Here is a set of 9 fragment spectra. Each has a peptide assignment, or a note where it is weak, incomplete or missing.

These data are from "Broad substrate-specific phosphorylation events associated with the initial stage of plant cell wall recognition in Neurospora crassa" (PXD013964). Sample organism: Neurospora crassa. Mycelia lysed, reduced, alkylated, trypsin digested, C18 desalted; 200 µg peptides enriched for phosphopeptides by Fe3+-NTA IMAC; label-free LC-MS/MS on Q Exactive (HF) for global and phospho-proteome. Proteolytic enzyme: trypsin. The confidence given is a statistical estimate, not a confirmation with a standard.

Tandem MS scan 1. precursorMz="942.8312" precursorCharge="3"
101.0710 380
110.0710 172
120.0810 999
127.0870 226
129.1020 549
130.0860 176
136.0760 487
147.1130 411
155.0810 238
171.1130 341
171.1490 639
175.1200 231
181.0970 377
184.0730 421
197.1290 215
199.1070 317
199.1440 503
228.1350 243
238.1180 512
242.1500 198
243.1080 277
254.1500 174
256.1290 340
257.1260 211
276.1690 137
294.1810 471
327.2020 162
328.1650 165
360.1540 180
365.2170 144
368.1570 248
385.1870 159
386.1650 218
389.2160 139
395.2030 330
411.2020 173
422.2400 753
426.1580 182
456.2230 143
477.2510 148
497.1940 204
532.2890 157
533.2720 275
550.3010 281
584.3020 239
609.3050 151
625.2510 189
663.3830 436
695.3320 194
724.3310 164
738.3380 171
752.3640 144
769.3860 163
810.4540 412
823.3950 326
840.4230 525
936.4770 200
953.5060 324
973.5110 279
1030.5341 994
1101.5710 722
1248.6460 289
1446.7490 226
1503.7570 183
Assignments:
y1 147.1130
y2 294.1810
y3 365.2170
y4 422.2400
y5 550.3010
y6 663.3830
y7 810.4540
y8 973.5110
y9 1030.5341
y10 1101.5710
y11 1248.6460
y13 1446.7490
y14 1503.7570
b2 199.1440
b3 327.2020
b5 584.3020
b8 769.3860
b9 840.4230
b10 953.5060
y1-18 129.1020
y1-17 130.0860
y2-18 276.1690
y5-17 533.2720
b7-17 695.3320
b8-17 752.3640
b9-17 823.3950
b10-17 936.4770
a2 171.1490
int. GP-28 127.0870
int. GP 155.0810
int. PT-28 171.1130
int. PT-18 181.0970
int. PT 199.1070
int. VQ 228.1350
int. GPT-18 238.1180
int. LQ 242.1500
int. QN 243.1080
int. VGP 254.1500
int. GPT 256.1290
int. QGA 257.1260
int. QNE[Methyl]-18 368.1570
int. QNE[Methyl] 386.1650
int. FLQ 389.2160
Q immonium 101.0710
F immonium 120.0810
Y immonium 136.0760
Leading candidate: VVQNE[Methyl]GAGALLTGVGPTFAGYFLQGAFK [85%] / none of these [15%]
Precursor mass error: -1.2 ppm
Share of listed intensity explained: 82%
Protein match: Mitochondrial phosphate carrier protein (NCU05390, Q1K8S4)
Species: Neurospora crassa
Measured neutral mass: 2825.472 Da

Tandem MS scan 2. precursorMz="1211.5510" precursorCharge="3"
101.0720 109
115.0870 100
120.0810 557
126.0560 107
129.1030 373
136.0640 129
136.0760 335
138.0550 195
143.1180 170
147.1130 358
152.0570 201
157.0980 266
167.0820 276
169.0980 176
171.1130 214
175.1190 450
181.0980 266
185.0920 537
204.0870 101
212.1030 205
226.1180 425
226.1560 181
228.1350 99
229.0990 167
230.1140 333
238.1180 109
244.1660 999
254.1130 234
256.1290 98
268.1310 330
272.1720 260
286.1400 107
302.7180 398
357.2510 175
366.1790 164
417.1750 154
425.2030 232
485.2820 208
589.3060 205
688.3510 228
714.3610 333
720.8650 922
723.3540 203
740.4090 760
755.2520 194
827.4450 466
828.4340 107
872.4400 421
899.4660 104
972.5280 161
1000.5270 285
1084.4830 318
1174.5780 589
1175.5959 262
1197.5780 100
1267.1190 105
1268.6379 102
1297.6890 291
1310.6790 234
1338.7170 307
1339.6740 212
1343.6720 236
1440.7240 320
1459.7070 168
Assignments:
y1 147.1130
y2 244.1660
y3 357.2510
y6 688.3510
y12 1343.6720
y13 1440.7240
y13(2+) 720.8650
b2 171.1130
b3 228.1350
b8 714.3610
y1-18 129.1030
y2-18 226.1560
a2 143.1180
int. PGA 226.1180
int. PPTE 425.2030
Q immonium 101.0720
Leading candidate: GIGAGDSRPGAS[Phospho]LGAAPDSDDENPPTESQLSEDLPK at M+2 [50%] / GIGAGDSRPGASLGAAPDS[Phospho]DDENPPTESQLSEDLPK at M+2 [25%] / GIGAGDS[Phospho]RPGASLGAAPDSDDENPPTESQLSEDLPK at M+2 [5%] / none of these [20%]
Positional isomers that this scan does not fully resolve.
Protein match: Importin subunit alpha (NCU01249, Q1K6K3)
Species: Neurospora crassa
Measured neutral mass: 3631.631 Da (M+2 peak)

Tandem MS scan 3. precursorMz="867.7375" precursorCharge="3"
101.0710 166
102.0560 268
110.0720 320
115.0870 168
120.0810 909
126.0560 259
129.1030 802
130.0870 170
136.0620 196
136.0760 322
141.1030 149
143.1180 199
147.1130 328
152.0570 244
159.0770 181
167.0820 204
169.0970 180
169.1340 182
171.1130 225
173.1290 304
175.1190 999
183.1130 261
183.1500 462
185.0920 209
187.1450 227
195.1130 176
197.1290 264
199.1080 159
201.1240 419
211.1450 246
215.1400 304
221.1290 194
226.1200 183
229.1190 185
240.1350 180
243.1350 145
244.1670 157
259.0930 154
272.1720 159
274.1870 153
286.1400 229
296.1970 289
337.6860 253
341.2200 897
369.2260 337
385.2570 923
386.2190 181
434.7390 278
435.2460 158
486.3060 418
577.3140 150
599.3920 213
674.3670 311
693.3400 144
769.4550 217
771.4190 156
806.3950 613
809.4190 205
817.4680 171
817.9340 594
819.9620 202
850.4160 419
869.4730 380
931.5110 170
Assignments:
y1 175.1190
y5 577.3140
y6 674.3670
y6(2+) 337.6860
y7 771.4190
y8(2+) 434.7390
F immonium 120.0810
Y immonium 136.0760
Leading candidate: RS[Phospho]PSVNTFSTVSSGGGMPPPPAAYR at M+1 [25%] / RSPS[Phospho]VNTFSTVSSGGGMPPPPAAYR at M+1 [10%] / RSPSVNT[Phospho]FSTVSSGGGMPPPPAAYR at M+1 [10%] / none of these [55%]
Positional isomers that this scan does not fully resolve.
Measured neutral mass: 2600.191 Da (M+1 peak)

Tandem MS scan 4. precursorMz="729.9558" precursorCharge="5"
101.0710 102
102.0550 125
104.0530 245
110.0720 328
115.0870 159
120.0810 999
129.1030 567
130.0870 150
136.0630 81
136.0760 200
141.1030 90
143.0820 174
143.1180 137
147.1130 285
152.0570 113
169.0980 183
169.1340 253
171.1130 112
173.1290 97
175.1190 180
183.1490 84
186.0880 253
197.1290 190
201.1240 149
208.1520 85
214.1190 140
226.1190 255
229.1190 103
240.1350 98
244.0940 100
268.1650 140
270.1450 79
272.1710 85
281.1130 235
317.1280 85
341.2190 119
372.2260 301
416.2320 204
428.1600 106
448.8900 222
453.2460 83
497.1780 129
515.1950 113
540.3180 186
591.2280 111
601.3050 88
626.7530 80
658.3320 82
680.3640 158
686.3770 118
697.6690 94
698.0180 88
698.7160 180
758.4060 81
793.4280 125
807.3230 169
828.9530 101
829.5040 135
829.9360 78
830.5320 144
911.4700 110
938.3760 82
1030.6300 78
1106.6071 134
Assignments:
y1 147.1130
y3 372.2260
y5 540.3180
y11 1106.6071
y16(2+) 793.4280
y17(2+) 828.9530
b7 807.3230
b8 938.3760
b11(2+) 591.2280
b12(2+) 626.7530
y1-18 129.1030
y1-17 130.0870
b5-18(2+) 281.1130
int. AAA 214.1190
int. AAP 240.1350
int. ADG 244.0940
int. APV 268.1650
int. PVANA 453.2460
Q immonium 101.0710
E immonium 102.0550
M immonium 104.0530
H immonium 110.0720
Leading candidate: KAS[Phospho]PDVEMADGAAAAAPVANAAAAVTHPQAQAAPAPQK at M+1 [80%] / KAS[Phospho]PDVEMADGAAAAAPVAN[Deamidated]AAAAVTHPQAQAAPAPQK [5%]
Deamidation and a 13C precursor both add about 1 Da.
Protein match: FRQ-interacting RNA helicase (frh, Q1K502)
Species: Neurospora crassa
Measured neutral mass: 3644.743 Da (M+1 peak)

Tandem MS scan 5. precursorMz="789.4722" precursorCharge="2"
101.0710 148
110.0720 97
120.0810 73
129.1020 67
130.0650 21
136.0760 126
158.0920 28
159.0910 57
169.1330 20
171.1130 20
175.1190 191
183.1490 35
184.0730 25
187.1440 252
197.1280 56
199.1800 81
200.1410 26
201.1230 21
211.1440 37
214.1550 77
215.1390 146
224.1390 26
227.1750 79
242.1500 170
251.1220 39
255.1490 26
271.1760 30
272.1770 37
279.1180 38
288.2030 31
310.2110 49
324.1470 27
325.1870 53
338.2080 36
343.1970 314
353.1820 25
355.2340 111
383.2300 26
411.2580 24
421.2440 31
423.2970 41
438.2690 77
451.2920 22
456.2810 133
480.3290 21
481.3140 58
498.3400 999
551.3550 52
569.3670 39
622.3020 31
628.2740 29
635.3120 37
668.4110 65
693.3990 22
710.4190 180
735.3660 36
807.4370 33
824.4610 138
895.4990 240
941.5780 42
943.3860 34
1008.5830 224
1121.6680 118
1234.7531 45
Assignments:
y1 175.1190
y2 288.2030
y4 498.3400
y6 710.4190
y7 824.4610
y8 895.4990
y9 1008.5830
y10 1121.6680
y11 1234.7531
b2 215.1390
b3 343.1970
b4 456.2810
b5 569.3670
y1-17 158.0920
y2-17 271.1760
y4-18 480.3290
y4-17 481.3140
y6-17 693.3990
y7-17 807.4370
b2-18 197.1280
b3-18 325.1870
b4-18 438.2690
b5-18 551.3550
a2 187.1440
int. PI-28 183.1490
int. LL-28 199.1800
int. PI 211.1440
int. IQ-28 214.1550
int. LL 227.1750
int. IQ 242.1500
int. IQL 355.2340
Q immonium 101.0710
Leading candidate: TIQLLLANPDPILR at M+1 [99%]
Share of listed intensity explained: 77%
Protein match: 26S proteasome regulatory subunit RPN2 (rpn-2, Q7S0G3)
Species: Neurospora crassa
Measured neutral mass: 1576.930 Da (M+1 peak)

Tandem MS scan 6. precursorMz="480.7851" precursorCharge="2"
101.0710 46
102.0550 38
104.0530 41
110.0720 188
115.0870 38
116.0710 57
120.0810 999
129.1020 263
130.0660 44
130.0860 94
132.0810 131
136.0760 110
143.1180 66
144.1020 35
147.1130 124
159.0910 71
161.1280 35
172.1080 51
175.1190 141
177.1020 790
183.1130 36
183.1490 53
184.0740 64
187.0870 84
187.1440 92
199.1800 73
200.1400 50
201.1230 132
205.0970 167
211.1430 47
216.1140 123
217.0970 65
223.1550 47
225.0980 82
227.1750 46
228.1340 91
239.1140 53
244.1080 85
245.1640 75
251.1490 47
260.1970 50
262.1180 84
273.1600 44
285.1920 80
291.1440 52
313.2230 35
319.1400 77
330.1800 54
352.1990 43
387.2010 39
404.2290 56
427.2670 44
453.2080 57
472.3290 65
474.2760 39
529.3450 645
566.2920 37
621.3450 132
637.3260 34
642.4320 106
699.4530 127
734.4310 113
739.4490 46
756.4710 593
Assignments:
y4 472.3290
y5 529.3450
y6 642.4320
y7 699.4530
y8 756.4710
b2 205.0970
b3 262.1180
b4 319.1400
y1-17 172.1080
y2-17 285.1920
y8-17 739.4490
b2-18 187.0870
b3-18 244.1080
a2 177.1020
a4 291.1440
int. IL-28 199.1800
int. IL 227.1750
int. GGI 228.1340
F immonium 120.0810
Leading candidate: GFGGIGGILR[Methyl] [65%] / none of these [35%]
Measured neutral mass: 959.556 Da

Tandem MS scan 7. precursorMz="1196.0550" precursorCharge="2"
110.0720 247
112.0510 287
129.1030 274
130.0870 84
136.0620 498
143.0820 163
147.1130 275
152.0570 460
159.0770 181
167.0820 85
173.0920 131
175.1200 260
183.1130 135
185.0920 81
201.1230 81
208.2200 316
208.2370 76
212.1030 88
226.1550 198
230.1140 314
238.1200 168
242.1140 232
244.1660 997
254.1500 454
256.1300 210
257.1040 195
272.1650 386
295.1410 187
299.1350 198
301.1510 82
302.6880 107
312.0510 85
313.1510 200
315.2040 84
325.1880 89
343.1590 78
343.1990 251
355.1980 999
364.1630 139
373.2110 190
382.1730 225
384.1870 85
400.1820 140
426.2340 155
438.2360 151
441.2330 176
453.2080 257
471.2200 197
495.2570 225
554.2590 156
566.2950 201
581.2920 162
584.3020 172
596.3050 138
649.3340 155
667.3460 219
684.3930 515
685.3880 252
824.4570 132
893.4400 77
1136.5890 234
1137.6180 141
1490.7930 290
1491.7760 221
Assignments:
y1 147.1130
y2 244.1660
y3 373.2110
y6 684.3930
b2 201.1230
b3 272.1650
b4 343.1990
y1-18 129.1030
y1-17 130.0870
y2-18 226.1550
y3-18 355.1980
y8-98 824.4570
b2-18 183.1130
b3-18 254.1500
b4-18 325.1880
b7-18 584.3020
a4 315.2040
int. SAA-18 212.1030
int. SAA 230.1140
int. PSA-18 238.1200
int. PSA 256.1300
int. PSAVA 426.2340
int. PTLE 441.2330
Leading candidate: LSAASTAT[Phospho]PSAVASATAS[Phospho]PTLEPK at M+2 [35%] / LSAASTATPSAVAS[Phospho]ATAS[Phospho]PTLEPK at M+2 [30%] / LSAASTATPS[Phospho]AVASATAS[Phospho]PTLEPK at M+2 [5%] / none of these [30%]
Positional isomers that this scan does not fully resolve.
Measured neutral mass: 2390.095 Da (M+2 peak)

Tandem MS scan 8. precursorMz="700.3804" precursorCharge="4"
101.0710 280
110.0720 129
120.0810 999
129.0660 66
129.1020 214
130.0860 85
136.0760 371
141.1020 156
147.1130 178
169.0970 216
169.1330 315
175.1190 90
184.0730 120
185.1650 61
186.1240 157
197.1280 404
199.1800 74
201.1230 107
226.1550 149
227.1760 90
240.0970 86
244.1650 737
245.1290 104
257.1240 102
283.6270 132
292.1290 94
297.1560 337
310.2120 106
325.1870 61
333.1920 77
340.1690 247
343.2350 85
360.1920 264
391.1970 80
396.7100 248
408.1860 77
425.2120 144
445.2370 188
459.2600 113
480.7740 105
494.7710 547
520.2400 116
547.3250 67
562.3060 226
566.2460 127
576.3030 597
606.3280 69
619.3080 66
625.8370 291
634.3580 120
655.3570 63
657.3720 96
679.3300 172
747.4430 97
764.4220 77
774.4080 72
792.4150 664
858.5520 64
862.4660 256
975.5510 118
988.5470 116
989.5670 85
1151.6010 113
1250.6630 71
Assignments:
y1 147.1130
y2 244.1650
y3 343.2350
y5 547.3250
y6 634.3580
y7 747.4430
y8 862.4660
y9 975.5510
b5 566.2460
b5(2+) 283.6270
b6 679.3300
b6(2+) 340.1690
b7 792.4150
b7(2+) 396.7100
b8(2+) 445.2370
b9(2+) 494.7710
b10 1151.6010
b10(2+) 576.3030
b11 1250.6630
b11(2+) 625.8370
y1-18 129.1020
y1-17 130.0860
y2-18 226.1550
b7-18 774.4080
a7 764.4220
int. PA-28 141.1020
int. PA 169.0970
int. PV-28 169.1330
int. PV 197.1280
int. LL-28 199.1800
int. LS 201.1230
int. LL 227.1760
int. FP 245.1290
int. QQ 257.1240
int. GFS 292.1290
int. PAQ 297.1560
int. LPV 310.2120
int. PVY 360.1920
int. SGFV 391.1970
int. PAQQ 425.2120
int. PVYV 459.2600
int. PVYVF 606.3280
Q immonium 101.0710
H immonium 110.0720
F immonium 120.0810
Y immonium 136.0760
Leading candidate: HGFSHLLPVYVFPAQQIDLSGFVPK at M+2 [95%]
Share of listed intensity explained: 85%
Protein match: Putative cryptochrome DASH, mitochondrial (cry, Q7SI68)
Species: Neurospora crassa
Measured neutral mass: 2797.492 Da (M+2 peak)

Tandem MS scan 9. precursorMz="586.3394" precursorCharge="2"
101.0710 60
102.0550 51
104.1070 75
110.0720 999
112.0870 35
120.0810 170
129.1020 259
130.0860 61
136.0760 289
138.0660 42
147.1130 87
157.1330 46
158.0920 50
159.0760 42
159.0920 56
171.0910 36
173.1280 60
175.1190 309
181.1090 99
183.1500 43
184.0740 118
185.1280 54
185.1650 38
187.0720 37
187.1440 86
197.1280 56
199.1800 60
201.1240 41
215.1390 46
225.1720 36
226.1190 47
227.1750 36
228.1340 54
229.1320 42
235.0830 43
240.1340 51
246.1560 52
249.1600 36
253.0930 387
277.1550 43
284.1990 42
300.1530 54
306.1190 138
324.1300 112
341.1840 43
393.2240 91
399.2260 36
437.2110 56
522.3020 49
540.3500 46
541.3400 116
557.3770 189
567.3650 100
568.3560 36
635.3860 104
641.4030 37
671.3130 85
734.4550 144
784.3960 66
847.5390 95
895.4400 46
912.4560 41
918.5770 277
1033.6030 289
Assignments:
y1 175.1190
y2 246.1560
y4 522.3020
y5 635.3860
y6 734.4550
y7 847.5390
y8 918.5770
y9 1033.6030
b2 253.0930
b3 324.1300
b4 437.2110
y1-17 158.0920
y2-17 229.1320
b2-18 235.0830
b3-18 306.1190
int. AL-28 157.1330
int. DA-28 159.0760
int. AL 185.1280
int. DA 187.0720
int. LY-28 249.1600
int. LY 277.1550
int. ALV 284.1990
int. DAL 300.1530
int. DALV 399.2260
H immonium 110.0720
R-17 immonium 112.0870
Y immonium 136.0760
Leading candidate: HDALVLYLAR at M+1 [99%]
Share of listed intensity explained: 59%
Protein match: Non-repetitive nucleoporin (NCU04463, Q7RYE4)
Species: Neurospora crassa
Measured neutral mass: 1170.664 Da (M+1 peak)